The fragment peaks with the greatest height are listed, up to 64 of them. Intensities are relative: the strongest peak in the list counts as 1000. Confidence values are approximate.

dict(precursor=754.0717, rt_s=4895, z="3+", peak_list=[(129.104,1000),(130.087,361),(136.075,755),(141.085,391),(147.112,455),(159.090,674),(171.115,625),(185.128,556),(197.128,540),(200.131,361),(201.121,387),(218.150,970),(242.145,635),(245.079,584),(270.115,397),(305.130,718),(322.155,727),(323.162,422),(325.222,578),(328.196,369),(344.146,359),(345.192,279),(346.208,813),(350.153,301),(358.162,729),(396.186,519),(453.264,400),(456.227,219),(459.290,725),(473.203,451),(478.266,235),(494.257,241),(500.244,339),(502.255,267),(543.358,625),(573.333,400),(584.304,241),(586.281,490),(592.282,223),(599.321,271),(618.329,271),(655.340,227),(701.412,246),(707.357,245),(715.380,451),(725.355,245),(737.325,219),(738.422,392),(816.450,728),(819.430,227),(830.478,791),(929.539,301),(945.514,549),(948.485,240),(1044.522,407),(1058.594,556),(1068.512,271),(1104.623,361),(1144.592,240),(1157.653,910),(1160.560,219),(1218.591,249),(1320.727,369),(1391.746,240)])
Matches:
#1 IGTEGSPVKAYLDIDEIIGAAK: 98%
Elemental formula: C101H166N24O34 | Calculated monoisotopic mass: 2259.1998 Da | Error: -2.9 ppm | Intensity explained: 38% | Bonds covered: 11 of 21 | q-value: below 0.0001 | Neutral mass: 2259.193 Da | Residues the ladder does not order: I1-G2, T3-K9, L12-D13, E16-I17, G19-A20
What each peak is: y1-H2O 129.104, y1-NH3 130.087, immonium Y 136.075, y1 147.112, b2 171.115, y2-NH3 201.121, y2 218.150, int. PVK 325.222, y4-H2O 328.196, int. DID 344.146, y4 346.208, int. IDE 358.162, y5 459.290, y7 701.412, y8 816.450, y9 929.539, y11 1157.653, y12 1320.727, y13 1391.746

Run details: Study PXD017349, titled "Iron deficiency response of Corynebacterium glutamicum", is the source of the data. Sampled organism(s): Corynebacterium glutamicum ATCC 13032. Sample conditions: strain: ATCC 13032; genotype: wild type; material: cells; medium: glucose minimal medium; time: late exponential phase; treatment: regular iron; dose: 36 µM iron. The sample was digested using trypsin. The mass spectrometer used for acquisition was TripleTOF 6600.